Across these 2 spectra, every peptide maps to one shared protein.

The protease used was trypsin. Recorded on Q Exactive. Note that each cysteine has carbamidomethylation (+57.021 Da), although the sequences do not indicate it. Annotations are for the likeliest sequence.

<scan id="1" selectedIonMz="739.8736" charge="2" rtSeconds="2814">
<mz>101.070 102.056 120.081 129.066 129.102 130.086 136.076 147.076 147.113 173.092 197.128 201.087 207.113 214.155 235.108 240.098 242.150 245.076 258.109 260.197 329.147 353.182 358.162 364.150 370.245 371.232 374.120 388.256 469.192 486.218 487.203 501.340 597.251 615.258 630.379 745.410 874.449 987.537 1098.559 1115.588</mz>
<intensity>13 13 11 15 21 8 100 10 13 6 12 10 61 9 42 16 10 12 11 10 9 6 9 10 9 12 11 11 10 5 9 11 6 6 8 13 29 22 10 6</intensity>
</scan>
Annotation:
147.11: y1 +K
260.20: y2 +L
388.26: y3 +Q
501.34: y4 +I
630.38: y5 +E
745.41: y6 +D
874.45: y7 +E
987.54: y8 +L
1115.59: y9 +Q
235.11: b2 +YA
364.15: b3 +E
129.10: y1-H2O
130.09: y1-NH3
370.25: y3-H2O
371.23: y3-NH3
1098.56: y9-NH3
207.11: a2
173.09: int(AE-CO)
201.09: int(AE)
214.16: int(QL-CO)
240.10: int(EQ-H2O)
242.15: int(QL)
245.08: int(ED)
258.11: int(EQ)
329.15: int(AEQ)
358.16: int(LED)
374.12: int(EDE)
486.22: int(QLED)
487.20: int(LEDE)
101.07: imm. Q
102.06: imm. E
136.08: imm. Y
Putative peptide: YAEQLEDEIQLK (confidence 0.99)

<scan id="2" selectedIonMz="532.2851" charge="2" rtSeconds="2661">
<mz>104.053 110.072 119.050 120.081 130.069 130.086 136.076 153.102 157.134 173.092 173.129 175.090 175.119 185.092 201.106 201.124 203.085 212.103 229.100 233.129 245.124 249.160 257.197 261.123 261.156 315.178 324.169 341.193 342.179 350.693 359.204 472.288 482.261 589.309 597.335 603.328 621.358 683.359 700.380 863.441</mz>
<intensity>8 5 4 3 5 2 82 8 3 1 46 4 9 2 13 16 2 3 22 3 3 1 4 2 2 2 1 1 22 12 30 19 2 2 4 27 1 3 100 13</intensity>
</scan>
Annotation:
175.12: y1 +R
359.20: y3 +PS
472.29: y4 +I
603.33: y5 +M
700.38: y6 +P
350.69: y6++
863.44: y7 +Y
201.12: b2 +SL
245.12: y2-NH3
341.19: y3-H2O
342.18: y3-NH3
683.36: y6-NH3
173.13: a2
185.09: int(PS)
201.11: int(PM-CO)
229.10: int(PM)
233.13: int(YP-CO)
261.12: int(YP)
104.05: imm. M
136.08: imm. Y
Putative peptide: SLYPMIPSR (confidence 0.99)

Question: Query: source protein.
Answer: Polyribonucleotide nucleotidyltransferase (pnp, S6A3D1, Treponema pedis).

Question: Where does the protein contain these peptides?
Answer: YAEQLEDEIQLK (279-290), SLYPMIPSR (408-416).

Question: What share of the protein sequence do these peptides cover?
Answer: 3% of the sequence (21 out of 697 residues).